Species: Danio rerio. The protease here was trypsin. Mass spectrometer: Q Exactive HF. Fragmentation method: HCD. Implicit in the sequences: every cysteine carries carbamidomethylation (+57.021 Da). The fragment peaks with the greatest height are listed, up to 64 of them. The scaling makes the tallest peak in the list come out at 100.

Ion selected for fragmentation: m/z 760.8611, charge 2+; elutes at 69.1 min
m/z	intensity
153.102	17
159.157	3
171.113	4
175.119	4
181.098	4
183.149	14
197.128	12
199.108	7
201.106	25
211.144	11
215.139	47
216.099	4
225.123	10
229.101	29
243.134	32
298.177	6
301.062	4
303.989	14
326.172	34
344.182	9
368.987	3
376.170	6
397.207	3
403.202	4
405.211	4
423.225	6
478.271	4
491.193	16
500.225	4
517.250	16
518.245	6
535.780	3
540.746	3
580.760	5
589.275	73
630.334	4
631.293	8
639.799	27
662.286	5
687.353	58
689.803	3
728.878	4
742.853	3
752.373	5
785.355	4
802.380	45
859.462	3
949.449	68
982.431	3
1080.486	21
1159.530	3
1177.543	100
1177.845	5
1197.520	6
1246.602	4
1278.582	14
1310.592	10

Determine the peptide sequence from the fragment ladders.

Since the precursor at m/z 760.8611 has charge 2+, its neutral mass is 1519.708 Da.

For the y series, read from the C-terminus and start from water plus a proton (19.018):
y1 175.119: +156.101 = R
y3 403.202: +228.083 = possibly M + P, or N + N (order not shown)
y4 517.250: +114.048 = N
y5 630.334: +113.084 = L/I
y6 687.353: +57.019 = G
y7 802.380: +115.027 = D
y8 949.449: +147.069 = F
y9 1080.486: +131.037 = M
y10 1177.543: +97.057 = P
y11 1278.582: +101.039 = T
MH+ - last y ion: 242.13 = possibly E + L/I, or K + N (order not shown)

Series: b; read from: N-terminus; start: a proton (1.007):
b2 243.134: +242.127 = possibly E + L/I, or K + N (order not shown)
b3 344.182: +101.048 = T

Result: {242.127}TPMFDGLN{228.083}R, incomplete where a mass is shown. L = Leu or Ile.

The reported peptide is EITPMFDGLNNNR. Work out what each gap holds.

Gap 242.127 -> EI (242.127)
Gap 228.083 -> NN (228.086)
Whole peptide: calculated 1519.709 Da, measured 1519.708.

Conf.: confident
Peaks accounted for: 175.119 y1, 403.202 y3, 517.250 y4, 630.334 y5, 687.353 y6, 802.380 y7, 949.449 y8, 1080.486 y9, 540.746 y9++, 1177.543 y10, 589.275 y10++, 1278.582 y11, 639.799 y11++, 243.134 b2, 344.182 b3, 500.225 y4-NH3, 785.355 y7-NH3, 1159.530 y10-H2O, 580.760 y10-NH3++, 225.123 b2-H2O, 326.172 b3-H2O, 423.225 b4-H2O, 215.139 a2, 171.113 int(GL), 181.098 int(TP-H2O), 199.108 int(TP), 201.106 int(PM-CO), 229.101 int(PM), 376.170 int(PMF), 491.193 int(PMFD)